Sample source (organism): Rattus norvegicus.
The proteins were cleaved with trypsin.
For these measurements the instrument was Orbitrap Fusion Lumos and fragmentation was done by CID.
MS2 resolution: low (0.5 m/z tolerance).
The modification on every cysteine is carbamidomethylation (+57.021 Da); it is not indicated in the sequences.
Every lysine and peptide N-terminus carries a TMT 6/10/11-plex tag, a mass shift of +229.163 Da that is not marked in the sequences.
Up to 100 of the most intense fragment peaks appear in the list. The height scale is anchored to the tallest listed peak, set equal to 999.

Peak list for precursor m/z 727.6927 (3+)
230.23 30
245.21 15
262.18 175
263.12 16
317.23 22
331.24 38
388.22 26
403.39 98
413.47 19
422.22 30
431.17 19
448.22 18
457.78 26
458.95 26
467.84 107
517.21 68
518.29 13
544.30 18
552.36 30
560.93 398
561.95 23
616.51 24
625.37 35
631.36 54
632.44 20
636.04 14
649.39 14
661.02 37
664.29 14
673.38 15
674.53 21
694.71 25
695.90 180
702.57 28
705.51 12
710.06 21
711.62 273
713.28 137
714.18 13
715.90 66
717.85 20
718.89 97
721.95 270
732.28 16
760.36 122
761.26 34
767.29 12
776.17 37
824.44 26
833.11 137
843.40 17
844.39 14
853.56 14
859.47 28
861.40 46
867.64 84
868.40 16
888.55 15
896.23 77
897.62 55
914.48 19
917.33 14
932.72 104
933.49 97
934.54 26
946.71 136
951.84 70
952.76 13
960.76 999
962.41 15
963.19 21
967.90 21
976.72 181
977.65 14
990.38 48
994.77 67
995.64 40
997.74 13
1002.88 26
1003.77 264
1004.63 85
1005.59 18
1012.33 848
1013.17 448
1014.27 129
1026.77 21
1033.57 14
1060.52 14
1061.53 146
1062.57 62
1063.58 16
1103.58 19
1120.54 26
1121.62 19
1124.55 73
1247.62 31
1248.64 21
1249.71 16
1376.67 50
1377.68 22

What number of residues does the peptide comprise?
Number of residues: 16.

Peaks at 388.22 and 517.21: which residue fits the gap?
Spacing 128.99 -> glutamate (E), residue mass 129.04.

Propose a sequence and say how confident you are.
SAENETAEGEEKGESR
Match probability: 0.99

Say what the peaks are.
m/z 262.18: y2
m/z 317.23: b1
m/z 388.22: b2
m/z 403.39: y5^2+
m/z 467.84: y6^2+
m/z 517.21: b3
m/z 518.29: b3 13C
m/z 560.93: y8^2+
m/z 625.37: y9^2+
m/z 631.36: b4
m/z 632.44: b4 13C
m/z 661.02: y10^2+
m/z 711.62: y11^2+
m/z 721.95: prec-H2O^3+
m/z 760.36: b5
m/z 761.26: b5 13C
m/z 776.17: y12^2+
m/z 833.11: y13^2+
m/z 861.40: b6
m/z 867.64: b12^2+
m/z 896.23: b13^2+
m/z 897.62: y14^2+
m/z 932.72: b7 or y15^2+
m/z 960.76: b14^2+
m/z 1003.77: b15^2+
m/z 1061.53: b8
m/z 1062.57: b8 13C
m/z 1120.54: y8
m/z 1121.62: y8 13C
m/z 1247.62: b10
m/z 1248.64: b10 13C
m/z 1376.67: b11
m/z 1377.68: b11 13C

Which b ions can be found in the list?
b1, b2, b3, b4, b5, b6, b8, b10, b11, b12, b13, b14 and b15.